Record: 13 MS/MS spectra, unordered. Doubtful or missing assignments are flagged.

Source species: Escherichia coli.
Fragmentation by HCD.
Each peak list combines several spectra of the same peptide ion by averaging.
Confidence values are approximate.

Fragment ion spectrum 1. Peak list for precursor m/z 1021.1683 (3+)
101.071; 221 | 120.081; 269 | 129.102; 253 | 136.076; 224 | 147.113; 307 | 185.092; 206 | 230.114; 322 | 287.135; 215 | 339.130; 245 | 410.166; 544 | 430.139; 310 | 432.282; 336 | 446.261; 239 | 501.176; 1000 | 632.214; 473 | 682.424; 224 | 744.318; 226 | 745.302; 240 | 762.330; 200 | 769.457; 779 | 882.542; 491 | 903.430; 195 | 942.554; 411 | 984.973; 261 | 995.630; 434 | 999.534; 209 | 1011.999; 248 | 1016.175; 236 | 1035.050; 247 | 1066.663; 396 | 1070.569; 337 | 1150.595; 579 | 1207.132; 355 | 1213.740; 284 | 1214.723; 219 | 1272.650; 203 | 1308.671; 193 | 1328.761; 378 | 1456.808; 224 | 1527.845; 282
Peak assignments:
y1 147.113
y4 432.282
y6 682.424
y7 769.457
y8 882.542
y9 995.630
y10 1066.663
y11 1213.740
y12 1328.761
y13 1456.808
y14 1527.845
y18²⁺ 999.534
y19²⁺ 1035.050
y20²⁺ 1070.569
y21²⁺ 1150.595
y22²⁺ 1207.132
y23²⁺ 1272.650
b2 230.114
b3 287.135
b7 762.330
y1-H2O 129.102
b4-NH3 430.139
b5-NH3 501.176
b6-NH3 632.214
b7-H2O 744.318
b7-NH3 745.302
a1 101.071
imm. F 120.081
y11+i 1214.723
Peptide candidates:
1) QTGC[Carbamidomethyl]AMLC[Carbamidomethyl]AANVQEAQDFALISHIATLK (99%)

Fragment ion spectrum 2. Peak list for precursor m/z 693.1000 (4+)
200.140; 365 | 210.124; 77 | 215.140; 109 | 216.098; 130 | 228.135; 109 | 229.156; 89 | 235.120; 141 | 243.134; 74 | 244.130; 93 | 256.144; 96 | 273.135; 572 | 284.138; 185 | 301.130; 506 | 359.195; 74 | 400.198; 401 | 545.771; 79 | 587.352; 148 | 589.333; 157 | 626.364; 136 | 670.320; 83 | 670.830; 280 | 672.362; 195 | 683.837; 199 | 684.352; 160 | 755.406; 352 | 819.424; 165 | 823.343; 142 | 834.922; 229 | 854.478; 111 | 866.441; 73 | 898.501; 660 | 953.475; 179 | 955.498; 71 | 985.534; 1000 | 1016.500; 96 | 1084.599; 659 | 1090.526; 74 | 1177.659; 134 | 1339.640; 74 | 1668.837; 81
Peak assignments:
y7 866.441
y8 953.475
y9 1090.526
y9²⁺ 545.771
y15 1668.837
y15²⁺ 834.922
y18²⁺ 1016.500
b2 228.135
b2-H2O 210.124
a2 200.140
Peptide candidates:
1) QVPWVQPHEPPVGDIHSGYWELAK (90%)

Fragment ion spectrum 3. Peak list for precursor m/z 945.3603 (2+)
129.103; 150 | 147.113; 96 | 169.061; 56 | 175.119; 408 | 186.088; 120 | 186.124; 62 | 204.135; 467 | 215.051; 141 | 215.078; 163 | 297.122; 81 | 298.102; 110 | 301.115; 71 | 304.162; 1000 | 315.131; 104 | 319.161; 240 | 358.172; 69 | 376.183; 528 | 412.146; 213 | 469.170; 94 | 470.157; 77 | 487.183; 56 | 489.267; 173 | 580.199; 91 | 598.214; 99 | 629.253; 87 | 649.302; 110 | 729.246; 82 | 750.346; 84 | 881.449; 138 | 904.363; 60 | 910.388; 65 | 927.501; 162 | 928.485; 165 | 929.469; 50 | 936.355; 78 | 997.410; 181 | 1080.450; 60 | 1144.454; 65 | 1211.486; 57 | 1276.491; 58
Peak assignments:
y1 147.113
y2 204.135
y3 319.161
y4 376.183
y5 489.267
y6 649.302
y7 750.346
y9 997.410
y10 1144.454
b2 186.088
b3 315.131
b5 487.183
y1-H2O 129.103
y2-H2O 186.124
y4-H2O 358.172
y10-CH4SO 1080.450
y11-CH4SO 1211.486
b2-NH3 169.061
b3-H2O 297.122
b3-NH3 298.102
b4-H2O 412.146
b5-H2O 469.170
b5-NH3 470.157
b6-NH3 598.214
b7-NH3 729.246
parent-H2O²⁺ 936.355
int(N[Deamidated]GQ) 301.115
Peptide candidates:
1) QGEN[Deamidated]GQMM[Oxidation]SC[Carbamidomethyl]TC[Carbamidomethyl]LGN[Deamidated]GK (95%)

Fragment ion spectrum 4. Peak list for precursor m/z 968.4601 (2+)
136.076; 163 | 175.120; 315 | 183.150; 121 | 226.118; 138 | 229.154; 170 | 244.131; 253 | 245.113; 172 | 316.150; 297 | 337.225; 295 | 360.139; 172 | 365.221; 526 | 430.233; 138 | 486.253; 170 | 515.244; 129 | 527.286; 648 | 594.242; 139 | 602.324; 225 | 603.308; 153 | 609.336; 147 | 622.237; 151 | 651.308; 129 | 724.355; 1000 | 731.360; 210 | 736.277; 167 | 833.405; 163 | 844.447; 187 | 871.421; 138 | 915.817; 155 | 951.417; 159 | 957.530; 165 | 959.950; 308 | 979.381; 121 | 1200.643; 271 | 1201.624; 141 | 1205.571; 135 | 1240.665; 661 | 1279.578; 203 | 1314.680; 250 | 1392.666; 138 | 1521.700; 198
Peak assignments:
y1 175.120
y5 602.324
y6 731.360
y7 844.447
y8 957.530
y10 1200.643
y11 1314.680
b5 622.237
b6 736.277
b8 979.381
b10 1205.571
y4-H2O 527.286
a5 594.242
parent-NH3²⁺ 959.950
Peptide candidates:
1) Q[Gln->pyro-Glu]MNQHNGWLLEGQIER (90%)

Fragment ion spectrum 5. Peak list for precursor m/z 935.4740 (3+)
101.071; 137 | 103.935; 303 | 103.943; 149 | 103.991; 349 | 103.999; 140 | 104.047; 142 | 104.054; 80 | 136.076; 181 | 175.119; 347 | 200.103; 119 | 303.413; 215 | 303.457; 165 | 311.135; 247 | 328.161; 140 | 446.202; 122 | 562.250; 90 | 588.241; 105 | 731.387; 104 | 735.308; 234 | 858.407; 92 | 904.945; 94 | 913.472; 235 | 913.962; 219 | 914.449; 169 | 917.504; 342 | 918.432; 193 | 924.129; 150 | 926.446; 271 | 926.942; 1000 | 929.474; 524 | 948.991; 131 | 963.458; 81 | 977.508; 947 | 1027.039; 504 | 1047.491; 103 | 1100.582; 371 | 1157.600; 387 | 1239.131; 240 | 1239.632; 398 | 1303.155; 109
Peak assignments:
y1 175.119
y16²⁺ 913.472
y17²⁺ 948.991
y18²⁺ 977.508
y19²⁺ 1027.039
y20²⁺ 1100.582
y21²⁺ 1157.600
y22²⁺ 1239.131
y23²⁺ 1303.155
b2 200.103
b3 328.161
b3-NH3 311.135
b5-NH3 588.241
b6-NH3 735.308
a1 101.071
parent-H2O³⁺ 929.474
imm. Y 136.076
y16²⁺+i 913.962
y16²⁺+2i 914.449
y22²⁺+i 1239.632
Peptide candidates:
1) QAQYNFVGASEQLESAHRSVVQTVR (90%)

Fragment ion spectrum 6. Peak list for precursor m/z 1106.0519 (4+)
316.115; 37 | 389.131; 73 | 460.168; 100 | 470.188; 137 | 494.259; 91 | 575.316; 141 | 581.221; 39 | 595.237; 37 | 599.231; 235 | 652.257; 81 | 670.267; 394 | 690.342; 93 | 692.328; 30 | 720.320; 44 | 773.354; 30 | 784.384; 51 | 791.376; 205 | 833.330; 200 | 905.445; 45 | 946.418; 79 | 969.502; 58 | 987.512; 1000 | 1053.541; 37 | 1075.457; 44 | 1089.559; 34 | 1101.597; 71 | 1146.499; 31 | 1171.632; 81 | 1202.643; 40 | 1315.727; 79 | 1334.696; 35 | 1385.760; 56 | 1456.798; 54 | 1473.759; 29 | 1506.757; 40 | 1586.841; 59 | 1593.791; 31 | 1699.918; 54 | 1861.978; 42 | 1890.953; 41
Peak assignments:
y7 575.316
y8 690.342
y11 987.512
y11²⁺ 494.259
y13 1171.632
y14 1334.696
y16 1506.757
y17 1593.791
y20 1890.953
y43⁴⁺ 1053.541
b5 470.188
b6 599.231
b7 670.267
b8 833.330
b9 946.418
b10 1075.457
b11 1146.499
y11-H2O 969.502
b6-H2O 581.221
b7-H2O 652.257
int(DEA) 316.115
int(SGDE) 389.131
Peptide candidates:
1) Q[Gln->pyro-Glu]VSGDEAYLEAAPLAELHAPAGMILPVTSGDYAIPVTN[Deamidated]GSGAVGK (90%)

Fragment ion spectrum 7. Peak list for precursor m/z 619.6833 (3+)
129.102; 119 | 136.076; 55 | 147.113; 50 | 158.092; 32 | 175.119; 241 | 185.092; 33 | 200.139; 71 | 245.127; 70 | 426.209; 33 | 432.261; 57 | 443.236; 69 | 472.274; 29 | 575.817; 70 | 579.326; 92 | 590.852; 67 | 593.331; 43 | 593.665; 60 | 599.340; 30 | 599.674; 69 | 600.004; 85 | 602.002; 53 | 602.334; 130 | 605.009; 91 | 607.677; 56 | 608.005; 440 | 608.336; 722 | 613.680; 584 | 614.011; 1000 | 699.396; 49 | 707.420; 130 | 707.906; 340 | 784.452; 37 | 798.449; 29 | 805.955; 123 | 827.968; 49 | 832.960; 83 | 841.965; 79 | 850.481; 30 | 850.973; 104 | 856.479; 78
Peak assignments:
y1 175.119
y4 432.261
y5 579.326
y6 707.420
y10²⁺ 590.852
y12²⁺ 707.906
b4 443.236
b10²⁺ 575.817
b14²⁺ 798.449
b15²⁺ 841.965
y1-NH3 158.092
y2-NH3 245.127
y12-NH3²⁺ 699.396
y14-NH3²⁺ 805.955
y15-NH3²⁺ 856.479
b4-NH3 426.209
b15-H2O²⁺ 832.960
parent-H2O³⁺ 613.680
parent-NH3³⁺ 614.011
Peptide candidates:
1) QTGRPHGFLRKFGLSR (90%)

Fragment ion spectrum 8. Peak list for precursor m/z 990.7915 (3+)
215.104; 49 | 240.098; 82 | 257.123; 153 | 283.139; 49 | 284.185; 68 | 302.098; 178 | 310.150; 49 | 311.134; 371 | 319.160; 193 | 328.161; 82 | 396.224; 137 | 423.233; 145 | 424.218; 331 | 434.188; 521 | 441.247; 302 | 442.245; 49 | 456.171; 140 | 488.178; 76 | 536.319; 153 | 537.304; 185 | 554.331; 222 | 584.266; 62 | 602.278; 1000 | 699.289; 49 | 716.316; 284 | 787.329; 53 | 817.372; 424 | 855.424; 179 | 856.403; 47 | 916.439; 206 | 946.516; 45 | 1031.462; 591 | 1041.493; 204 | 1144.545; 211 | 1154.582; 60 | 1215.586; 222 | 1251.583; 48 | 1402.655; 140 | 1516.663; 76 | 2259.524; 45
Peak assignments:
y3 319.160
y4 434.188
y6 602.278
y7 716.316
y8 817.372
y9 916.439
y10 1031.462
y11 1144.545
y12 1215.586
y15 1516.663
b2 257.123
b3 328.161
b4 441.247
b5 554.331
b8 855.424
b9 1041.493
b10 1154.582
y6-H2O 584.266
y7-NH3 699.289
b2-NH3 240.098
b3-H2O 310.150
b3-NH3 311.134
b4-H2O 423.233
b4-NH3 424.218
b5-H2O 536.319
b5-NH3 537.304
b11-H2O 1251.583
int(DV) 215.104
int(NPA) 283.139
int(N[Deamidated]GE) 302.098
int(PAN[Deamidated]GD) 456.171
int(N[Deamidated]GEW) 488.178
b4+i 442.245
Peptide candidates:
1) QQALIN[Deamidated]GEWLDANN[Deamidated]GEAIDVTNPAN[Deamidated]GDK (95%)
2) QQALIN[Deamidated]GEWLDAN[Deamidated]NGEAIDVTNPAN[Deamidated]GDK (5%)

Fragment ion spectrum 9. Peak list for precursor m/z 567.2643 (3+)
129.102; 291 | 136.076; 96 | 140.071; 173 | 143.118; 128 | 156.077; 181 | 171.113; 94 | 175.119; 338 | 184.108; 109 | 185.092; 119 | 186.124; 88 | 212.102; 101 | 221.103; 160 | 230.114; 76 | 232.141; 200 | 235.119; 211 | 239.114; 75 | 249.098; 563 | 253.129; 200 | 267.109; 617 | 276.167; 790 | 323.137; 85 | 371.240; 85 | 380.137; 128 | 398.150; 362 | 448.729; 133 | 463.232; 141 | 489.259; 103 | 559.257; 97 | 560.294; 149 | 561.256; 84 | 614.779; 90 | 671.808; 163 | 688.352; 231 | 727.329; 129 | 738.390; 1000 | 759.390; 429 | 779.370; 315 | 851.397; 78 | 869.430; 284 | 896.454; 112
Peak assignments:
y1 175.119
y3 489.259
y4 560.294
y5 688.352
y6 759.390
y7 896.454
y7²⁺ 448.729
y11²⁺ 671.808
b2 230.114
y12-NH3²⁺ 727.329
b2-H2O 212.102
parent-H2O³⁺ 561.256
Peptide candidates:
1) QTQSEETHAQAWQR (99%)

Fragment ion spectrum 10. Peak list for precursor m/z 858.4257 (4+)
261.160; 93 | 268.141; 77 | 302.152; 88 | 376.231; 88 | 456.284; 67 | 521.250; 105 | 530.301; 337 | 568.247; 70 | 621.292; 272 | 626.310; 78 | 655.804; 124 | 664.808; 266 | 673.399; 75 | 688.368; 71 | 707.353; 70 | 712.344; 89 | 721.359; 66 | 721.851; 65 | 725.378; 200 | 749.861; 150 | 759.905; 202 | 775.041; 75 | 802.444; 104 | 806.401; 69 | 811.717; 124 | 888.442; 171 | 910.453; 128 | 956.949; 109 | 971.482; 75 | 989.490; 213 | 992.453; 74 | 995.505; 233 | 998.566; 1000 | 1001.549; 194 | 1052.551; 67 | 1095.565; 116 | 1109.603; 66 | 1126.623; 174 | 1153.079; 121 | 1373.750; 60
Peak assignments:
y6 673.399
y7 802.444
y9 998.566
y10 1126.623
y14²⁺ 759.905
y17²⁺ 910.453
y19²⁺ 995.505
y21²⁺ 1095.565
b2 268.141
b5 626.310
b6 725.378
b7 888.442
b8 989.490
b10²⁺ 621.292
b11²⁺ 664.808
b13²⁺ 749.861
b14²⁺ 806.401
b17²⁺ 956.949
b22³⁺ 811.717
y10-NH3 1109.603
b8-H2O 971.482
b11-H2O²⁺ 655.804
b12-H2O²⁺ 712.344
Peptide candidates:
1) Q[Gln->pyro-Glu]RQVMVYTHDSIGLGEDGPTHQPVEQVASLR (99%)

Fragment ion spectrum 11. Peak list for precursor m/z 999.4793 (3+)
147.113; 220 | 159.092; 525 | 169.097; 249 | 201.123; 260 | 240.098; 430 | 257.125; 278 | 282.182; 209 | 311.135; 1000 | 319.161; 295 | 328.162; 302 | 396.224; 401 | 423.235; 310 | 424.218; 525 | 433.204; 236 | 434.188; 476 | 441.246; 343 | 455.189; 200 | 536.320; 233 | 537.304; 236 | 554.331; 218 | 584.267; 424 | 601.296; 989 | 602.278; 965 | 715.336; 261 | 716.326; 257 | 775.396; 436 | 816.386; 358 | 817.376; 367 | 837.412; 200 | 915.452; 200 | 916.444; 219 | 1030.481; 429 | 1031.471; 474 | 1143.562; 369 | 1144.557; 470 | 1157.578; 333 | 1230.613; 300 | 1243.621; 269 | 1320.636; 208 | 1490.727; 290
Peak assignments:
y1 147.113
y3 319.161
y4 434.188
y6 602.278
y7 716.326
y8 817.376
y9 916.444
y10 1031.471
y11 1144.557
y12 1243.621
y14²⁺ 715.336
b2 257.125
b3 328.162
b4 441.246
b5 554.331
y6-H2O 584.267
b2-NH3 240.098
b3-NH3 311.135
b4-H2O 423.235
b4-NH3 424.218
b5-H2O 536.320
b5-NH3 537.304
b8-NH3 837.412
int(PA) 169.097
int(VT) 201.123
imm. W 159.092
Peptide candidates:
1) QQALINGEWLDANNGEVIDVTNPAN[Deamidated]GDK (45%)
2) QQALINGEWLDANN[Deamidated]GEVIDVTNPANGDK (25%)
3) QQALIN[Deamidated]GEWLDANNGEVIDVTNPANGDK (15%)
4) QQALINGEWLDANNGEVIDVTN[Deamidated]PANGDK (10%)

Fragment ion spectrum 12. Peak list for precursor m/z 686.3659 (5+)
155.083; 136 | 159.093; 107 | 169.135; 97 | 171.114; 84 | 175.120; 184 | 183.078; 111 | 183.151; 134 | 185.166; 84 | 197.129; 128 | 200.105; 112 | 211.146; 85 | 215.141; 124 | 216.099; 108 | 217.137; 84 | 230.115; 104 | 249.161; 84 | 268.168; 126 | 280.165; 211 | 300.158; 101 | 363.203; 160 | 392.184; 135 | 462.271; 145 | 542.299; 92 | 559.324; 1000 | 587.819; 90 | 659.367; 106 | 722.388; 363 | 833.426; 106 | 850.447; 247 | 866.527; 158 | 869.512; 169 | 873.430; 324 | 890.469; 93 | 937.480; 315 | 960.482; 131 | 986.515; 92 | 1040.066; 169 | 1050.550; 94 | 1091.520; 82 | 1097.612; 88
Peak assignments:
y1 175.120
y3 363.203
y4 462.271
y5 559.324
y5²⁺ 280.165
y6 722.388
y7 850.447
y8 937.480
b2 200.105
y5-NH3 542.299
y7-NH3 833.426
b2-NH3 183.078
int(PV-CO) 169.135
int(AV) 171.114
int(PV) 197.129
int(SQ) 216.099
int(EAV) 300.158
Peptide candidates:
1) QAGEGEAVKVDLNRPMKEILAQLSQYPVSTR (90%)

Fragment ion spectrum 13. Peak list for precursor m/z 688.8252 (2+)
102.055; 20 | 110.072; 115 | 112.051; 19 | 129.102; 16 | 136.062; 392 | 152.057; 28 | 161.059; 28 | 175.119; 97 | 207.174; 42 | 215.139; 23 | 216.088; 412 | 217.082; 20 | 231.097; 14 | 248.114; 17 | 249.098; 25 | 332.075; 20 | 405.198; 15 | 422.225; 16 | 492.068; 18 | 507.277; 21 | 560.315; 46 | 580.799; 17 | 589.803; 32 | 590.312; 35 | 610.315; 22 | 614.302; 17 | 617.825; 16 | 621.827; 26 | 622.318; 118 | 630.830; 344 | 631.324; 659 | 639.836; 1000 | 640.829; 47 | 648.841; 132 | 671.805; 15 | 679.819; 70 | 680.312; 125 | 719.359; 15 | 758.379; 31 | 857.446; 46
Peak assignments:
y1 175.119
y5 560.315
b3 422.225
y7-H3PO4 758.379
y8-H3PO4 857.446
y9-H3PO4²⁺ 507.277
b2-H2O 248.114
b2-NH3 249.098
b3-NH3 405.198
b5-H3PO4 590.312
b6-H3PO4 719.359
parent-H3PO4²⁺ 639.836
parent-H2O²⁺ 679.819
parent-NH3²⁺ 680.312
imm. E 102.055
imm. H 110.072
Peptide candidates:
1) QHRVS[Phospho]EGQTVR (98%)